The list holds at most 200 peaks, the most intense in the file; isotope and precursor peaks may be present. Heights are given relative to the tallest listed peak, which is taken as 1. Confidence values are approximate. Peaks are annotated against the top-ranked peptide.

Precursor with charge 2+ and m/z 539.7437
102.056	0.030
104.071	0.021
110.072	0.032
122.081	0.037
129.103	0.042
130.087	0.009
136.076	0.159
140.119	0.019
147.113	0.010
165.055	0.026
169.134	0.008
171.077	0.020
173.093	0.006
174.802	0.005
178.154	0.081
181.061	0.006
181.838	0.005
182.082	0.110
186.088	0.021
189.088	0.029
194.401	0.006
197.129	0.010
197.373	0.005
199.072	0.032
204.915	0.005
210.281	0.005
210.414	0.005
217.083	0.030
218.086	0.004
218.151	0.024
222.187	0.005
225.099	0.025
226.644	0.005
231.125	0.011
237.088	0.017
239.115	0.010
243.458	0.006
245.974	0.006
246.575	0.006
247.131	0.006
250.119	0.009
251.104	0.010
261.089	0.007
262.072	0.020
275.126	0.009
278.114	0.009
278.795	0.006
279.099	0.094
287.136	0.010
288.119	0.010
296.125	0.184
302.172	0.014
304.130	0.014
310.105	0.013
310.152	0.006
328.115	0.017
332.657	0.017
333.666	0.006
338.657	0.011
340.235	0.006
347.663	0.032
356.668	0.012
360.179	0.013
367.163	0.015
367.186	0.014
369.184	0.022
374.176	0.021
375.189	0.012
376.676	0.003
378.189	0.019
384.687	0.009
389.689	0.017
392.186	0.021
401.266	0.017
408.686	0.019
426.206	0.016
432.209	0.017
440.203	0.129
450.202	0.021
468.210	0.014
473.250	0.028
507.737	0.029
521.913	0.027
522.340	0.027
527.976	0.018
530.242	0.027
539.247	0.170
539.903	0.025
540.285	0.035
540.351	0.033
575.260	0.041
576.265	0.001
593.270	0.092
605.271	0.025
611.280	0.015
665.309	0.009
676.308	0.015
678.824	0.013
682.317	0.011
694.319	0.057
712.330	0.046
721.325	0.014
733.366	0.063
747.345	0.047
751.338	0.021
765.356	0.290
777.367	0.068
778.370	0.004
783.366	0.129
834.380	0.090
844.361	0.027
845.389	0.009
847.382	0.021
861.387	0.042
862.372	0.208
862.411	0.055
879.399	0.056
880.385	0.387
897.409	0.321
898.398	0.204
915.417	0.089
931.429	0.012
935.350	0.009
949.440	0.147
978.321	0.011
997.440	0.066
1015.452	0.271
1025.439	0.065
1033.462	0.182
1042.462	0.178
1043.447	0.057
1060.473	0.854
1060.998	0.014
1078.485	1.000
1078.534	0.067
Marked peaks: 182.08 = y1 +Y, 296.13 = y2 +N, 367.16 = y3 +A, 468.21 = y4 +T, 605.27 = y5 +H, 733.37 = y6 +K, 367.19 = y6^2, 862.41 = y7 +E, 949.44 = y8 +S, 217.08 = b2 +ES, 611.28 = b5 +EKH, 712.33 = b6 +T, 356.67 = b6^2, 783.37 = b7 +A, 392.19 = b7^2, 897.41 = b8 +N, 278.11 = y2-H2O, 279.10 = y2-NH3, 450.20 = y4-H2O, 845.39 = y7-NH3, 931.43 = y8-H2O, 199.07 = b2-H2O, 328.12 = b3-H2O, 593.27 = b5-H2O, 694.32 = b6-H2O, 347.66 = b6-H2O^2, 765.36 = b7-H2O, 879.40 = b8-H2O, 880.39 = b8-NH3, 440.20 = b8-H2O^2, 102.06 = a1, 189.09 = a2, 1078.49 = p, 287.14 = int(TAN), 310.15 = int(HTA), 110.07 = imm. H, 136.08 = imm. Y, 218.09 = b2 M+1
Candidate peptides:
#1 ESEKHTANY 0.99
Elemental formula: C45H67N13O18
Theoretical neutral mass: 1077.4727 Da
Precursor error: +0.1 ppm
Share of listed intensity explained: 49%
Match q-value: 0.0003
Order not shown by the fragments: none

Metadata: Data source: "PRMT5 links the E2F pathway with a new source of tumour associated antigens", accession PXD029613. Sample from Homo sapiens. Experimental condition: strain: HCT116; material: colon cancer cells. Data were acquired on peptides that had not been treated with a protease. Source instrument: Orbitrap Fusion Lumos.